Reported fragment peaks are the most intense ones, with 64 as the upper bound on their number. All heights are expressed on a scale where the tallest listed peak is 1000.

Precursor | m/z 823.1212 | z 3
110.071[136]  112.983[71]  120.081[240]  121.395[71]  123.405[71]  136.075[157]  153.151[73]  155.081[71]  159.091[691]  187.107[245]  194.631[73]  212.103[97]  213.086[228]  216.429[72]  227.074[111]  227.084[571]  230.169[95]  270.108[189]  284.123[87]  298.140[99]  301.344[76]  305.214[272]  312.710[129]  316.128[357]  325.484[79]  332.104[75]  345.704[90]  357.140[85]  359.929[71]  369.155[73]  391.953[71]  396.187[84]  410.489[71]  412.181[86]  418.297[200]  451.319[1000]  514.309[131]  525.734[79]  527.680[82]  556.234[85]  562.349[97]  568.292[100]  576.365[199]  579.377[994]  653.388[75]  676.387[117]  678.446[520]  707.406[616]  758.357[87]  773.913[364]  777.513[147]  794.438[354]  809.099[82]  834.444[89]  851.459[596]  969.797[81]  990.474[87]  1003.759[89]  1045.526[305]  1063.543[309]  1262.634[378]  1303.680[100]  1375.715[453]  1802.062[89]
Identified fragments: [(451.319, "y(1)"), (579.377, "y(2)"), (678.446, "y(3)"), (777.513, "y(4)"), (418.297, "b(1)"), (576.365, "b(3)"), (707.406, "b(4)"), (794.438, "b(5)"), (851.459, "b(6)"), (1063.543, "b(8)"), (1262.634, "b(10)"), (1375.715, "b(11)"), (562.349, "y(2)-NH3"), (1045.526, "b(8)-H2O"), (155.081, "int GP"), (213.086, "int PD"), (270.108, "int GPD"), (284.123, "int PDA"), (316.128, "int WE"), (357.140, "int SGPD"), (412.181, "int PDAQ"), (159.091, "imm. W"), (305.214, "tag ion")]
Proposed sequence: [+304.2071]-LGTMSGPDAQIWEVVQK[+304.2071]
Probability: 99%
Not ruled out: none
Molecular formula: C98[13C]14H181N23[15N]4O32S | Precursor error: -0.8 ppm | Share of listed intensity explained: 63% | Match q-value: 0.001 | Observed mass: 2466.342 Da

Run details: Protease used: trypsin. Mass spectrometer used: Orbitrap Exploris 480. Peaks come from MaxQuant's processed lists, in which most multiply charged fragments are given as 1+.